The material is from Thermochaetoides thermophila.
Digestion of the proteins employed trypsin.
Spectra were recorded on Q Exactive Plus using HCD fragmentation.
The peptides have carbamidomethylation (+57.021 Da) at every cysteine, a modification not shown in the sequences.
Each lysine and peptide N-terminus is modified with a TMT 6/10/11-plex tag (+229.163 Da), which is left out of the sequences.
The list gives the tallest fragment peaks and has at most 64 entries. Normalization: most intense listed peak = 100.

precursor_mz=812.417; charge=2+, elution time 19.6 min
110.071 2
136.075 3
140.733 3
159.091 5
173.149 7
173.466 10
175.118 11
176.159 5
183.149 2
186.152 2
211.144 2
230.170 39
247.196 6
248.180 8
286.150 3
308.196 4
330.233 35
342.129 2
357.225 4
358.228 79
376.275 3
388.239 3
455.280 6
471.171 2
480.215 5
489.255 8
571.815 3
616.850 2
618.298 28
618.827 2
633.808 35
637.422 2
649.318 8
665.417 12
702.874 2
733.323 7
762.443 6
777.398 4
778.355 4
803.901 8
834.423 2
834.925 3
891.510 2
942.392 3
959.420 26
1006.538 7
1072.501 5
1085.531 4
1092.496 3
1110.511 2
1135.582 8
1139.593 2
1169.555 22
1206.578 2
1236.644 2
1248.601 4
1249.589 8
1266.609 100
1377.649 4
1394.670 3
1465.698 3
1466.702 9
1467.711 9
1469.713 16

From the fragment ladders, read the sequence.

The precursor is at m/z 812.417, its charge is 2+, and its neutral mass is 1622.819 Da.

We read the y series from the C-terminus, starting from water plus a proton (19.018):
y1 175.118: +156.100 = R
y3 489.255: +314.137 = a gap that may be Q + W (this step gives no order)
y4 618.298: +129.043 = E
y5 733.323: +115.025 = D
y7 959.420: +226.097 = a gap that may be E + P (this step gives no order)
y8 1072.501: +113.081 = L/I
y9 1169.555: +97.054 = P
y10 1266.609: +97.054 = P
Last y ion to MH+: 357.22 = Q with the terminal +229.16

Series: b; read from: N-terminus; start: a proton (1.007):
b1 358.228: +357.221 = Q with the terminal +229.16
b2 455.280: +97.052 = P
b4 665.417: +210.137 = a gap that may be L/I + P (this step gives no order)
b6 891.510: +226.093 = a gap that may be E + P (this step gives no order)
b7 1006.538: +115.028 = D
b8 1135.582: +129.044 = E
Spacing between the final b ion and MH+ minus water: 470.23 = a gap, not read here

Partial sequence: QPPL(226.093 Da)DE(314.137 Da)R. Mass does not tell L from I, so L stands for either.

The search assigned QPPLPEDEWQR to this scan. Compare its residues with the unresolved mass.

226.093 Da is PE, whose residues add up to 226.095.
314.137 Da is WQ, whose residues add up to 314.138.
Calculated mass 1622.826 Da; observed 1622.819 Da.

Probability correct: 0.99
Marked peaks: 159.091 W immonium | 175.118 y1 | 183.149 PL-CO internal | 211.144 PL internal | 230.170 tag ion | 286.150 y2-NH3 | 308.196 PPL internal | 330.233 a1 | 342.129 PED internal | 358.228 b1 | 455.280 b2 | 471.171 PEDE internal | 480.215 y7(2+) | 489.255 y3 | 618.298 y4 | 633.808 y10(2+) | 637.422 a4 | 649.318 PPLPED internal | 665.417 b4 | 733.323 y5 | 803.901 precursor-NH3(2+) | 891.510 b6 | 942.392 y7-NH3 | 959.420 y7 | 1006.538 b7 | 1072.501 y8 | 1135.582 b8 | 1169.555 y9 | 1248.601 y10-H2O | 1249.589 y10-NH3 | 1266.609 y10